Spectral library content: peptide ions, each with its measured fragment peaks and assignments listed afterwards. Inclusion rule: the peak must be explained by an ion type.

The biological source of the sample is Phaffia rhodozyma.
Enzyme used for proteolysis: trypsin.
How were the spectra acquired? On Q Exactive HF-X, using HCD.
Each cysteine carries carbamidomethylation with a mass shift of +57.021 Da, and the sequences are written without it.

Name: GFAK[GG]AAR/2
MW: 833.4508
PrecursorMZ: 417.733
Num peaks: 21
120.081 37 imm F
158.092 2 y1-17
175.119 18 y1
177.102 100 a2
191.118 3 int FA-28
205.097 39 b2
219.112 2 int FA
246.156 14 y2
276.134 5 b3
280.169 5 y4(2+)
300.167 2 y3-17
314.182 5 int AK[GG]
315.688 23 y5(2+)
317.193 44 y3
385.219 3 int AK[GG]A
389.222 15 y6(2+)
456.257 2 int AK[GG]AA
542.304 2 y4-17
559.331 42 y4
613.342 3 y5-17
630.368 99 y5
P(correct): 99%